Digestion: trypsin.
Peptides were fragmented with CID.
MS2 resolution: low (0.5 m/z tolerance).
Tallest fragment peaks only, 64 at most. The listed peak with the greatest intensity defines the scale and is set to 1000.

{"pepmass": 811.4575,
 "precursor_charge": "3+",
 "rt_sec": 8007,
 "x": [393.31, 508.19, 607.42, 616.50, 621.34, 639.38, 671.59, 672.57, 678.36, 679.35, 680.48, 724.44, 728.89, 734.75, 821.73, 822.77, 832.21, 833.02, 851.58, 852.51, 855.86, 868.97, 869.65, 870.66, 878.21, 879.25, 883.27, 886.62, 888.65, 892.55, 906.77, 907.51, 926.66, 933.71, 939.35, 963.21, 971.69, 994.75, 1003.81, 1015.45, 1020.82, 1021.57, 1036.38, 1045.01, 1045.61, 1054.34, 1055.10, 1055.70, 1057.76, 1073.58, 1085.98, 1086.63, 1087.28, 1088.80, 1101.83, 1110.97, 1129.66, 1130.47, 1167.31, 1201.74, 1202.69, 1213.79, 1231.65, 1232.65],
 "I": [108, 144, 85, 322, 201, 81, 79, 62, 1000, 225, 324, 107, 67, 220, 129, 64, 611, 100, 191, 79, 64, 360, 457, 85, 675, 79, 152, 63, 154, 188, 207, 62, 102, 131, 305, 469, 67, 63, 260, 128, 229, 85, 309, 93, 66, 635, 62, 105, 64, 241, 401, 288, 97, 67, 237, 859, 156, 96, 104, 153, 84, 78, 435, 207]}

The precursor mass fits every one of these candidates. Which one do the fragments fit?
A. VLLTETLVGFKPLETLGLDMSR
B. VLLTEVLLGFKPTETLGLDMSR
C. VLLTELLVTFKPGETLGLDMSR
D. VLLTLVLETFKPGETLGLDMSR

Which one? A, VLLTETLVGFKPLETLGLDMSR.

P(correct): 99%
What each peak is:
393.31	y3
508.19	y4
607.42	y11-H2O++
616.50	y11++
621.34	y5
639.38	b6-H2O
671.59	y12-H2O++
678.36	y6
679.35	y6 isotope
680.48	y12++
821.73	b15++
832.21	y15++
851.58	b8-H2O
852.51	b8-H2O isotope
869.65	b8
870.66	b8 isotope
878.21	b16++
888.65	y16++
892.55	y8
906.77	b17++
926.66	b9
939.35	y17++
963.21	b18++
994.75	y18-H2O++
1003.81	y18++
1020.82	b19++
1021.57	y9
1054.34	y19++
1055.70	b10-H2O
1073.58	b10
1085.98	b20++
1110.97	y20++
1129.66	b21++
1167.31	y21++
1201.74	b11
1202.69	b11 isotope
1231.65	y11
1232.65	y11 isotope